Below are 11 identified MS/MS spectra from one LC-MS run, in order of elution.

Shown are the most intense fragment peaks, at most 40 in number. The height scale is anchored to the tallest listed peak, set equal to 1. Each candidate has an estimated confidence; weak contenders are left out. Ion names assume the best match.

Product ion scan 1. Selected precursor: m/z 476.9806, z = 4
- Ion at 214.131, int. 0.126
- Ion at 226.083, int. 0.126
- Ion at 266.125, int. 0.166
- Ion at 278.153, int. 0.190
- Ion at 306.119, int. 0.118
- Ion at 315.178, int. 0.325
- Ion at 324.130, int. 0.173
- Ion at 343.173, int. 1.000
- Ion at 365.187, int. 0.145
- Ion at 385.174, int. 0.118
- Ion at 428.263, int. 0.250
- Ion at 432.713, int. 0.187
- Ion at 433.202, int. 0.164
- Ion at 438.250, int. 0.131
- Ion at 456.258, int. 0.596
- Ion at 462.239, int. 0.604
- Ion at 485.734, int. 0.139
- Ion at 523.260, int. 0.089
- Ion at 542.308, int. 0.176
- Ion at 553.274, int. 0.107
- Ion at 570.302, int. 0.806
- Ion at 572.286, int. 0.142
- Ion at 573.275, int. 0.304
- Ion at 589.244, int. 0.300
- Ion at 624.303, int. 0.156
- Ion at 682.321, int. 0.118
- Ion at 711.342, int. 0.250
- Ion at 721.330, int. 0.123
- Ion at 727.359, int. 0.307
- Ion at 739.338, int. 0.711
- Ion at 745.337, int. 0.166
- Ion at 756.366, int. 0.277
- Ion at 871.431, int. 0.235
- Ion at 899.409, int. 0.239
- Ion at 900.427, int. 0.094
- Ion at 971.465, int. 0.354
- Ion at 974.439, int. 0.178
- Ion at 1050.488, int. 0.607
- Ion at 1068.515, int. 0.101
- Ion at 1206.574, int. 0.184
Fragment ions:
- y2 +MK, 278.153
- y3 +S, 365.187
- y4 +P, 462.239
- y6 +HQ, 727.359
- y7²⁺ +H, 432.713
- y9 +GE, 1050.488
- y11 +GV, 1206.574
- b2 +RG, 214.131
- b3 +E, 343.173
- b4 +L, 456.258
- b5 +N, 570.302
- b7 +EG, 756.366
- y5-H2O, 572.286
- y5-NH3, 573.275
- b4-H2O, 438.250
- b5-NH3, 553.274
- b6-NH3, 682.321
- b7-NH3, 739.338
- a3, 315.178
- a4, 428.263
- a5, 542.308
- internal-HQ, 266.125
- internal-GEH-H2O, 306.119
- internal-GEH, 324.130
Best match: RGELNEGVGEHHQPSMK (prob. 99%)

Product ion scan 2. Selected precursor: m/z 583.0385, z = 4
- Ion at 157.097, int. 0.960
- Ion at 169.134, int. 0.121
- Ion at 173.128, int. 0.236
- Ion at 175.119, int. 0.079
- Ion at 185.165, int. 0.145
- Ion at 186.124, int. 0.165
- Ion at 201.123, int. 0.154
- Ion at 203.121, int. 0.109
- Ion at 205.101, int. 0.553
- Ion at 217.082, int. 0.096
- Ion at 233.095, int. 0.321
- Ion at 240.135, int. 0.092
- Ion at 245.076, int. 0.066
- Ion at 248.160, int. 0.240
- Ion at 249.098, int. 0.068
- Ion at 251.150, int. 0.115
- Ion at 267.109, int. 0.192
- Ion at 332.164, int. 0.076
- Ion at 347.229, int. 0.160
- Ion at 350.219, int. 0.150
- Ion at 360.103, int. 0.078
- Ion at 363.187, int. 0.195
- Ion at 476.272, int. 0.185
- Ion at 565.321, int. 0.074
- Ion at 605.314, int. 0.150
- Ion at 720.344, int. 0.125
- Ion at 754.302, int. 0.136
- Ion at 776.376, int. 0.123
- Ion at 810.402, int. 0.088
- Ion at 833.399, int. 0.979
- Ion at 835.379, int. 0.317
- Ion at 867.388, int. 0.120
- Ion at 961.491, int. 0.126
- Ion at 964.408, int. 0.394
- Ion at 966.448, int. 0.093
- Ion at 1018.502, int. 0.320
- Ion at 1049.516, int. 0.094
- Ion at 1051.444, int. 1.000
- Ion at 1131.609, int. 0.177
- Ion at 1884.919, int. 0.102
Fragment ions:
- y3 +SLK, 347.229
- y4 +E, 476.272
- y5 +E, 605.314
- y7 +GN, 776.376
- y8 +G, 833.399
- y9 +K, 961.491
- y10 +G, 1018.502
- y11 +L, 1131.609
- b2 +TM, 233.095
- b3 +V, 332.164
- a2, 205.101
- internal-VIH, 350.219
- internal-EDD, 360.103
Best match: TMVIHEKEDDLGKGGNEESLK (prob. 99%)

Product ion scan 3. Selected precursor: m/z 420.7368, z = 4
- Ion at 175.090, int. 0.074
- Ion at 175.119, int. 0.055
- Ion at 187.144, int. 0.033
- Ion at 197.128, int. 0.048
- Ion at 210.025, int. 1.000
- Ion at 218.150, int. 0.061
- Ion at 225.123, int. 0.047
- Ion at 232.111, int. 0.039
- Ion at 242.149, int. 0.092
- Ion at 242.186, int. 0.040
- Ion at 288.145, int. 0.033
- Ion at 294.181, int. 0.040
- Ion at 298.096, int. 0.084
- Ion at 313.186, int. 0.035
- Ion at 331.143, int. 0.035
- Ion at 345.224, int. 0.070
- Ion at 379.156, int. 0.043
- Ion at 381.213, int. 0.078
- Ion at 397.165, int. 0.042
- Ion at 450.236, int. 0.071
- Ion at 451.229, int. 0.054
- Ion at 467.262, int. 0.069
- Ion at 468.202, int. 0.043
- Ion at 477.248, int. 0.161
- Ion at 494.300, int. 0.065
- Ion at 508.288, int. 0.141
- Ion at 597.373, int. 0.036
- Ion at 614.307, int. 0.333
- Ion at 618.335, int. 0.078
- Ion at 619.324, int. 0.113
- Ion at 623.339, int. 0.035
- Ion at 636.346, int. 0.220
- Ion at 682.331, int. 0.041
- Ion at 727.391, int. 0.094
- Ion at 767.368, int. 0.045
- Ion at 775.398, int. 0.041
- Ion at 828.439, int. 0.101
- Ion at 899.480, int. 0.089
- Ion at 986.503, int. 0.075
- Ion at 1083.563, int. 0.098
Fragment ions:
- y2 +AK, 218.150
- y4 +C[Carbamidomethyl]V, 477.248
- y5 +H, 614.307
- y6 +I, 727.391
- y7 +T, 828.439
- y8 +A, 899.480
- y9 +S, 986.503
- y10 +P, 1083.563
- b2 +LQ, 242.149
- b5 +LKN, 597.373
- b2-NH3, 225.123
- internal-C[Carbamidomethyl]VA, 331.143
- internal-HC[Carbamidomethyl]V, 397.165
- internal-HC[Carbamidomethyl]VA, 468.202
Best match: LQLKNPSATIHC[Carbamidomethyl]VAK (prob. 99%)

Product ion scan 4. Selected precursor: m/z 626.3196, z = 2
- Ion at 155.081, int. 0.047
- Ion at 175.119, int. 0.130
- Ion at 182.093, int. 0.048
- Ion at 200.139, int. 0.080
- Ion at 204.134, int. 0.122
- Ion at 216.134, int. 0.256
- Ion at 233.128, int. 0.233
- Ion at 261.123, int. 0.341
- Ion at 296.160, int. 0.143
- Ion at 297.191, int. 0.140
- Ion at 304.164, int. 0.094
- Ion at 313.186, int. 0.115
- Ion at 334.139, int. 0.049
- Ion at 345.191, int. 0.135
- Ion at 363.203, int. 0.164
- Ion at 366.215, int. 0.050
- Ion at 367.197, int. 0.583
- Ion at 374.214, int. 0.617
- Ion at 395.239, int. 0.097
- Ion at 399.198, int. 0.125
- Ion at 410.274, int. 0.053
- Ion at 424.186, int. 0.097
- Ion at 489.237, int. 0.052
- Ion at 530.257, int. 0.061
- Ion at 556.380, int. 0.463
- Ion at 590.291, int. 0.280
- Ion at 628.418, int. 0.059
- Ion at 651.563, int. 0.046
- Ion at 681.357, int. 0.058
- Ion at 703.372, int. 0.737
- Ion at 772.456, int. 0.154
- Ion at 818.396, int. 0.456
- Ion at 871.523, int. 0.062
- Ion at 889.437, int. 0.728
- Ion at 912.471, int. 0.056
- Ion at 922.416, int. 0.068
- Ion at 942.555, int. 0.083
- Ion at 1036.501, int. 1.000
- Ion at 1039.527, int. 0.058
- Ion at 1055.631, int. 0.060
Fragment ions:
- y1 +R, 175.119
- y4 +AAG, 374.214
- y5 +D, 489.237
- y6 +T, 590.291
- y7 +L, 703.372
- y8 +D, 818.396
- y9 +A, 889.437
- y10 +F, 1036.501
- b2 +SK, 216.134
- b3 +F, 363.203
- b3-H2O, 345.191
- b11-H2O²⁺, 530.257
- internal-FAD, 334.139
Best match: SKFADLTDAAGR (prob. 99%)

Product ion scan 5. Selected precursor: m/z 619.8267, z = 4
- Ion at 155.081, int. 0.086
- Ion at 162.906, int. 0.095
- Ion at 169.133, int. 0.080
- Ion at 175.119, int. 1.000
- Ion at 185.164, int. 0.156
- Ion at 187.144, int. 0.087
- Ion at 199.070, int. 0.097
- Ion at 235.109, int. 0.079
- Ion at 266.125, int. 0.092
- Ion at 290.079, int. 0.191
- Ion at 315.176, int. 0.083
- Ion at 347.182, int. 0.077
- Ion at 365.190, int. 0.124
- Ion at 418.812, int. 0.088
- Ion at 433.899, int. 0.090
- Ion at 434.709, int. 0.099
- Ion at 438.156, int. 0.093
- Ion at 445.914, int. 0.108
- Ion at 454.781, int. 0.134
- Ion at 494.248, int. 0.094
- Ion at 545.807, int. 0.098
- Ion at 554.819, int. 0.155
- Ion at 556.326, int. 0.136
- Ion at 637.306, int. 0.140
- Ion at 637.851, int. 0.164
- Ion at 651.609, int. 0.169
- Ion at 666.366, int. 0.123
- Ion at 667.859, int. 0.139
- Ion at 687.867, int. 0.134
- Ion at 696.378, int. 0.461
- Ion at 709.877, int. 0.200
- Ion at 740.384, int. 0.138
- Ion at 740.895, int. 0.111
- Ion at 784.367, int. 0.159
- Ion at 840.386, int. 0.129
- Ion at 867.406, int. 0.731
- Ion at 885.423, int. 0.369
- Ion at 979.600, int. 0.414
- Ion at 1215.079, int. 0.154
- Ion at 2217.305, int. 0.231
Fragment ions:
- y1 +R, 175.119
- y5, 556.326
- y8²⁺ +PVR, 454.781
- y9 +A, 979.600
- y10²⁺ +E, 554.819
- y12²⁺ +PE, 667.859
- y13²⁺ +G, 696.378
- b3 +NLH, 365.190
- b6 +QSG, 637.306
- b7 +F, 784.367
- b8 +T, 885.423
- y10-H2O²⁺, 545.807
- y13-NH3²⁺, 687.867
- b3-H2O, 347.182
- b8-H2O, 867.406
- b8-NH3²⁺, 434.709
- internal-GP, 155.081
- internal-HQ, 266.125
Best match: NLHQSGFTLSGPEEAPVRPAGRR (prob. 99%)

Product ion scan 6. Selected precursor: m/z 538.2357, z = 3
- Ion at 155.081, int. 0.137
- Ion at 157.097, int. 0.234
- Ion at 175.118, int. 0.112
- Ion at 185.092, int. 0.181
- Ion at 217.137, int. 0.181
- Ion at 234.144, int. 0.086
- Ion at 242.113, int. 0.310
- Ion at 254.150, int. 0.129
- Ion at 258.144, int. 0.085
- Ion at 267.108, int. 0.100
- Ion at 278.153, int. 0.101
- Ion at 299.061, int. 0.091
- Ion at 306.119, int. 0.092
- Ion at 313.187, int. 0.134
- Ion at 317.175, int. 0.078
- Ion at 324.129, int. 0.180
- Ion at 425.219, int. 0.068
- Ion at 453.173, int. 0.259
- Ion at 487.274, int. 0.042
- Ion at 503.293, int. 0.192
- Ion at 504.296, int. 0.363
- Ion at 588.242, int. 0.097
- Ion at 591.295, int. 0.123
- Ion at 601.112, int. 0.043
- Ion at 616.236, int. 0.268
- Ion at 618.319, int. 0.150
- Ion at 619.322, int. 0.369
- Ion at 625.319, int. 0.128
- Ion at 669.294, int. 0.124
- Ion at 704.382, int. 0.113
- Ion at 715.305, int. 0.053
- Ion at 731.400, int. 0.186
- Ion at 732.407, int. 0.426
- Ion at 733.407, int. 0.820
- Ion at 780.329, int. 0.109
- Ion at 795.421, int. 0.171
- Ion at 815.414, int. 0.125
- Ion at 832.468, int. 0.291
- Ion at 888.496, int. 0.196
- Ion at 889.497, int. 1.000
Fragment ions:
- y2 +MK, 278.153
- y3 +F, 425.219
- y5 +ED, 669.294
- b3 +ADH, 324.129
- b4 +E, 453.173
- b5 +Y, 616.236
- b6 +V, 715.305
- y6-NH3, 780.329
- b3-H2O, 306.119
- a5, 588.242
Best match: ADHEYVTQEDFMK (prob. 99%)

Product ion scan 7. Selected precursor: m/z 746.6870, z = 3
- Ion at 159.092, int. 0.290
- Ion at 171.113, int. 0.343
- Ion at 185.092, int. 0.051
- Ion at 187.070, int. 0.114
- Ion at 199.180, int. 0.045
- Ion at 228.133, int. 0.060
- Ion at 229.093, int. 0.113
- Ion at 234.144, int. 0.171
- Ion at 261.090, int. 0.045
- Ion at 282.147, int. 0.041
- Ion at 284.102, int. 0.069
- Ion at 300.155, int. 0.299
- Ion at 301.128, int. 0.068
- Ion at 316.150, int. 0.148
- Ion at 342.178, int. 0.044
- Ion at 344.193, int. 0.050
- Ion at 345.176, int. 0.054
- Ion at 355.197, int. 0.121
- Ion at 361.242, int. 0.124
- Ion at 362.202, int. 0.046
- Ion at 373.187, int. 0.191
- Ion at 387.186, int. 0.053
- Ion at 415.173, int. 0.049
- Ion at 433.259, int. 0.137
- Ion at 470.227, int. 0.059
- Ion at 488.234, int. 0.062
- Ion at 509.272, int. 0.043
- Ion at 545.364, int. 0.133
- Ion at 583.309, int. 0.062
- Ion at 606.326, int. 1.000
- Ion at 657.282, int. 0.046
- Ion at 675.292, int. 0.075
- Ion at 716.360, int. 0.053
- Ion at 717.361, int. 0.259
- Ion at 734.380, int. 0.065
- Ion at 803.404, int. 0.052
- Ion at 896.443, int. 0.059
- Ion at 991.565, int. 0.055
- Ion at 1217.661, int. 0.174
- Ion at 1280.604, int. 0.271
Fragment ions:
- y2 +SK, 234.144
- y3 +Q, 362.202
- y4 +F, 509.272
- y5 +P, 606.326
- y6 +Q, 734.380
- y11, 1280.604
- b2 +LG, 171.113
- b3 +E, 300.155
- y3-H2O, 344.193
- y3-NH3, 345.176
- y6-NH3, 717.361
- b3-H2O, 282.147
- internal-GE, 187.070
- internal-NL, 228.133
- internal-NN, 229.093
- internal-EM, 261.090
- internal-WN, 301.128
- internal-LSD, 316.150
- internal-NNL, 342.178
- internal-QPF, 373.187
- internal-WNN, 415.173
- imm W, 159.092
Best match: LGEMWNNLSDSEKQPFQSK (prob. 90%)

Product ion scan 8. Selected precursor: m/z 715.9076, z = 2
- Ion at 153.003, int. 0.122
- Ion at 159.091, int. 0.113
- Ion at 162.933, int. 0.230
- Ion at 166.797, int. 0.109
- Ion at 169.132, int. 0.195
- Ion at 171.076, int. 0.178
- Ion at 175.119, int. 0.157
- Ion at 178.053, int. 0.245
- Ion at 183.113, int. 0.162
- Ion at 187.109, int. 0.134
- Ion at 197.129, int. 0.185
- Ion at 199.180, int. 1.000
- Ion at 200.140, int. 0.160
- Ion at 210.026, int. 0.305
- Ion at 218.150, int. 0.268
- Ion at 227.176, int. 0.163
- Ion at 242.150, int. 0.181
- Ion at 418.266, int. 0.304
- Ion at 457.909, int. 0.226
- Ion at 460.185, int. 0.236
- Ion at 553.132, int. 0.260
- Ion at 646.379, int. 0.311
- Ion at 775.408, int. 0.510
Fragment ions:
- y2 +AK, 218.150
- y4 +SI, 418.266
- y6 +EV, 646.379
- b2 +LL, 227.176
- y2-H2O, 200.140
- a2, 199.180
- internal-VS, 187.109
- internal-LQ, 242.150
Best match: LLSTLQEEVSIAK (prob. 90%)

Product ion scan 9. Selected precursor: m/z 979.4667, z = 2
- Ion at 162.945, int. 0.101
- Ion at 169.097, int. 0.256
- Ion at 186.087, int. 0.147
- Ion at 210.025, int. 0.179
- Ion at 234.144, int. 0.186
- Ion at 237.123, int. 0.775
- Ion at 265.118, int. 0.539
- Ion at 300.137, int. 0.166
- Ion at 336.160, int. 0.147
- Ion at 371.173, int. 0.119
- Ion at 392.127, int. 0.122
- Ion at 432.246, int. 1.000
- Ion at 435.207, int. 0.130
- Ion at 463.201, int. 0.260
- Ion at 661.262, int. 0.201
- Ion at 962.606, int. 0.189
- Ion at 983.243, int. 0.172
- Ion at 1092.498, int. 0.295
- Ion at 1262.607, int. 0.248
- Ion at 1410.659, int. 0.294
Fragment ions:
- y2 +SK, 234.144
- y4 +PT, 432.246
- y10, 1092.498
- y12 +GI, 1262.607
- b2 +TY, 265.118
- b3 +A, 336.160
- a2, 237.123
- internal-AN, 186.087
Best match: TYANVFGIGDC[Carbamidomethyl]TNLPTSK (prob. 90%)

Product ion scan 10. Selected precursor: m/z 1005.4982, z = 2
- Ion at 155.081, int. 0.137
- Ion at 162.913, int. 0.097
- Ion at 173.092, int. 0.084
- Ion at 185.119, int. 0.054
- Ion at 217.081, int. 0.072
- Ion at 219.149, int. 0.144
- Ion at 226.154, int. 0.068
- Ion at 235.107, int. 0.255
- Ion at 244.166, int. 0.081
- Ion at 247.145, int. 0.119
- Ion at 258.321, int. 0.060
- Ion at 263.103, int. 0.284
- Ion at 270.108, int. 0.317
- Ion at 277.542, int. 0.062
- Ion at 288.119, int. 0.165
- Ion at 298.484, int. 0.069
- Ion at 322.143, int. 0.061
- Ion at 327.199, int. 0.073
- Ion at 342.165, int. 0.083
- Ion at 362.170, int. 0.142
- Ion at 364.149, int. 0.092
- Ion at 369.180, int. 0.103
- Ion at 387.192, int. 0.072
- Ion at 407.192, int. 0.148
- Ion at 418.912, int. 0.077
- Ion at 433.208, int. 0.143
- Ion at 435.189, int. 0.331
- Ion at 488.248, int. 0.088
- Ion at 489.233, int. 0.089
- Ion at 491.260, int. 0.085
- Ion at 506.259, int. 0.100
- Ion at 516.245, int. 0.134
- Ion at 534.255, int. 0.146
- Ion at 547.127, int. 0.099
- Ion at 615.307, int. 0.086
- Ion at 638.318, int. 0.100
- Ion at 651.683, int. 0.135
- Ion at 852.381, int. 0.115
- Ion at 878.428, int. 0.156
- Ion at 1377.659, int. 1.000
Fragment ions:
- y2 +PK, 244.166
- b2 +AT, 173.092
- b3 +D, 288.119
- b4 +F, 435.189
- b5 +V, 534.255
- y2-H2O, 226.154
- y3-H2O, 327.199
- y7-NH3, 852.381
- b2-H2O, 155.081
- b3-H2O, 270.108
- b5-H2O, 516.245
- a4, 407.192
- a5, 506.259
- internal-TD, 217.081
- internal-FV-CO, 219.149
- internal-DF-CO, 235.107
- internal-FV, 247.145
- internal-DF, 263.103
- internal-DFV, 362.170
- internal-TDF, 364.149
Best match: ATDFVVPGPGTVEMTYTPK (prob. 90%)

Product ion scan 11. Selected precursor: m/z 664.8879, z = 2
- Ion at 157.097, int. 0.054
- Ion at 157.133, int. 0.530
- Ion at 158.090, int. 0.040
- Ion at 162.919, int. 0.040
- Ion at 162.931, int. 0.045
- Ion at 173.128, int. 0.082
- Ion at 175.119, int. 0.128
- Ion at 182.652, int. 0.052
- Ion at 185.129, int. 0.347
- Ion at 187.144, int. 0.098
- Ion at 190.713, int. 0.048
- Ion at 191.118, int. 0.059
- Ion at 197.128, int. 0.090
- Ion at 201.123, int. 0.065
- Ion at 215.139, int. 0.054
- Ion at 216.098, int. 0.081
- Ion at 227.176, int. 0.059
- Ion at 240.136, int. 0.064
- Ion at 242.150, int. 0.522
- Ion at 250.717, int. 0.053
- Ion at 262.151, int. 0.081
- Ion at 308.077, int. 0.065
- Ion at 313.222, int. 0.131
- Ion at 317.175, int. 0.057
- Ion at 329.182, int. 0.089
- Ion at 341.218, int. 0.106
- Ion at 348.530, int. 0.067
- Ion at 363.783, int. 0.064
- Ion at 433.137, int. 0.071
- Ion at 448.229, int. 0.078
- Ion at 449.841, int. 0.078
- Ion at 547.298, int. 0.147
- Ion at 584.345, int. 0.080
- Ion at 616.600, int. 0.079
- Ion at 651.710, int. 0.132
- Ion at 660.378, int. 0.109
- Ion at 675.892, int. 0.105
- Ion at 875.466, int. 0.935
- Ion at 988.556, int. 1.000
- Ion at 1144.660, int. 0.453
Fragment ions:
- y1 +R, 175.119
- y2 +S, 262.151
- y3 +W, 448.229
- y4 +V, 547.298
- y5 +L, 660.378
- y7 +SQ, 875.466
- y8 +L, 988.556
- b2 +AL, 185.129
- b3 +G, 242.150
- b4 +V, 341.218
- y1-NH3, 158.090
- a2, 157.133
- a4, 313.222
- internal-GV, 157.097
- internal-LS-CO, 173.128
- internal-LS, 201.123
- internal-SQ, 216.098
- internal-LSQ, 329.182
Best match: ALGVLSQLVWSR (prob. 99%)

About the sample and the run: Proteins were digested with trypsin. Run on Q Exactive.